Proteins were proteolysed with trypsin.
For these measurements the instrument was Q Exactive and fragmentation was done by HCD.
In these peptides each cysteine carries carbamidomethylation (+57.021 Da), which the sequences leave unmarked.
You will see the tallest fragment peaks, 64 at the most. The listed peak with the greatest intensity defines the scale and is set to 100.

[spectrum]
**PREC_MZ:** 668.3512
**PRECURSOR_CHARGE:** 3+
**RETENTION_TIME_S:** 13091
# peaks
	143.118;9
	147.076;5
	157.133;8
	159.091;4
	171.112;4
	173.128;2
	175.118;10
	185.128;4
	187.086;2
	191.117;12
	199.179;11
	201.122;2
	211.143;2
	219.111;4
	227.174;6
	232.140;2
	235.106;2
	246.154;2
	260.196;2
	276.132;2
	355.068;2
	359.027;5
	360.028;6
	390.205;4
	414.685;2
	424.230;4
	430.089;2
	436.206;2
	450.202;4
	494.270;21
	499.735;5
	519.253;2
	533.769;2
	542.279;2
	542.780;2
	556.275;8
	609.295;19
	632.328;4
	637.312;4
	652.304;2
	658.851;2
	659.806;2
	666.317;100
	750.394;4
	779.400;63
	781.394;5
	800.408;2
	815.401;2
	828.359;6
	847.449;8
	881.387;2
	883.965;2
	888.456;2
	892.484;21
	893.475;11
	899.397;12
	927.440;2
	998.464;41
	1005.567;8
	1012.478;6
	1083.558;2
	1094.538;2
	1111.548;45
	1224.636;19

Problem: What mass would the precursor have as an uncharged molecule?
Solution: The calculation (m/z − 1.00728) × 3 returns 2002.032 Da.

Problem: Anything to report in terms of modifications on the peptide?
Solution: No, nothing to report.

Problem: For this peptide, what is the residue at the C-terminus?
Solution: Arginine, written R.

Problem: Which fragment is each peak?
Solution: 175.12: y1, 246.15: y2, 494.27: y4, 609.30: y5, 666.32: y6, 779.40: y7, 390.21: y7(2+), 892.48: y8, 1005.57: y9, 219.11: b2, 828.36: b8, 414.69: b8(2+), 899.40: b9, 450.20: b9(2+), 998.46: b10, 499.74: b10(2+), 1111.55: b11, 556.28: b11(2+), 1224.64: b12, 883.97: y17-H2O(2+), 881.39: b9-H2O, 191.12: a2, 1083.56: a11, 143.12: int AV-CO, 171.11: int AV, 199.18: int LI-CO, 227.17: int LI, 276.13: int FQ

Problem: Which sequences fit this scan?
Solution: AFQDAGHTAVLIIGDFTAR
Conf.: confident

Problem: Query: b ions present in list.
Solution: b2, b8, b9, b10, b11 and b12.

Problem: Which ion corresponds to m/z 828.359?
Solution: Assignment for m/z 828.359: b8, i.e. the first 8 residues (AFQDAGHT), charge 1+.

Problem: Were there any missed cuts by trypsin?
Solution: No missed sites.